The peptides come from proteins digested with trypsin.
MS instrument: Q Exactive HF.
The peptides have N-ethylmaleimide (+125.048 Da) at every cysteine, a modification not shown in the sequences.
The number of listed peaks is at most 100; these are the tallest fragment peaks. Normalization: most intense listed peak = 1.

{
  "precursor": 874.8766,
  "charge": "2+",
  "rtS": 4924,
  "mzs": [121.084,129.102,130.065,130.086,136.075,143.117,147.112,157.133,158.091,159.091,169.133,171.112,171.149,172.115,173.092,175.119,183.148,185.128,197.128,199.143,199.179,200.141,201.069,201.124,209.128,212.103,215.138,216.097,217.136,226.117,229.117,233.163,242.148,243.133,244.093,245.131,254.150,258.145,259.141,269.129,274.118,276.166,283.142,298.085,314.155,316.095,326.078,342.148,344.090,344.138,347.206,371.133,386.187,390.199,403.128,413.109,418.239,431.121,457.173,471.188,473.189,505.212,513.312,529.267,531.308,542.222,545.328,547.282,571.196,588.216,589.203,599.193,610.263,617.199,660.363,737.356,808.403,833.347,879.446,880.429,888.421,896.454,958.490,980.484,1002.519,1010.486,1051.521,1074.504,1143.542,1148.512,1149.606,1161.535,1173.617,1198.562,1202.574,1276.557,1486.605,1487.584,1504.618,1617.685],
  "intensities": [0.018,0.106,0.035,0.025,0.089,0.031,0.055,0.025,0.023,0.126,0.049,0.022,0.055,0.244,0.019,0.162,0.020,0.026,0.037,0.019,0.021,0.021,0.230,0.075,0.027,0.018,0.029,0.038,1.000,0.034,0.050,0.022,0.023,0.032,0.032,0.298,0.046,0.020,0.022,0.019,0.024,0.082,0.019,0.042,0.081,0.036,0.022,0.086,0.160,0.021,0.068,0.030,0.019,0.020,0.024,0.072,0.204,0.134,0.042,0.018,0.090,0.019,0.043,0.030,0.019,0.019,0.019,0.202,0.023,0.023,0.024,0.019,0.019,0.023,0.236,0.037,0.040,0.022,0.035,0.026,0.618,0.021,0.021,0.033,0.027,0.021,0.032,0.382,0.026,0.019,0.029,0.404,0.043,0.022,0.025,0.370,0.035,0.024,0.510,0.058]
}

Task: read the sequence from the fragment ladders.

The precursor ion (m/z 874.8766, charge 2+) has a neutral mass of 1747.739 Da.

The y series is read from the C-terminus and starts from water plus a proton (19.018):
y1 175.119: +156.101 = R
y2 276.166: +101.047 = T
y3 347.206: +71.040 = A
y4 418.239: +71.033 = A
y5 547.282: +129.043 = E
y6 660.363: +113.081 = L/I
y7 888.421: +228.058 = C(+125.05)
y8 1074.504: +186.083 = W
y9 1161.535: +87.031 = S
y10 1276.557: +115.022 = D
y11 1504.618: +228.061 = C(+125.05)
y12 1617.685: +113.067 = L/I
The whole peptide (MH+) lies 131.06 above the last y ion, matching M

The b ladder begins at 1.007 (a proton) and is read from the N-terminus:
b2 245.131: +244.124 = maybe F + P, or L/I + M; order not shown
b3 473.189: +228.058 = C(+125.05)
b4 588.216: +115.027 = D

Answer: the peptide is MLCDSWCIEAATR, with calculated mass 1747.737 Da. The mass differences alone cannot distinguish L from I.

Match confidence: 0.99
Ion assignments:
| m/z | ion |
|---|---|
| 175.119 | y1 |
| 276.166 | y2 |
| 347.206 | y3 |
| 418.239 | y4 |
| 547.282 | y5 |
| 660.363 | y6 |
| 888.421 | y7 |
| 1074.504 | y8 |
| 1161.535 | y9 |
| 1276.557 | y10 |
| 1504.618 | y11 |
| 1617.685 | y12 |
| 245.131 | b2 |
| 473.189 | b3 |
| 588.216 | b4 |
| 158.091 | y1-NH3 |
| 259.141 | y2-NH3 |
| 529.267 | y5-H2O |
| 1486.605 | y11-H2O |
| 1487.584 | y11-NH3 |
| 217.136 | a2 |
| 173.092 | AT internal |
| 215.138 | IE-CO internal |
| 243.133 | IE internal |
| 274.118 | SW internal |
| 314.155 | LC-CO internal |
| 316.095 | CD-CO internal |
| 342.148 | LC internal |
| 344.090 | CD internal |
| 413.109 | CDS-H2O internal |
| 431.121 | CDS internal |
| 457.173 | LCD internal |
| 471.188 | CIE internal |
| 617.199 | CDSW internal |
| 159.091 | imm W |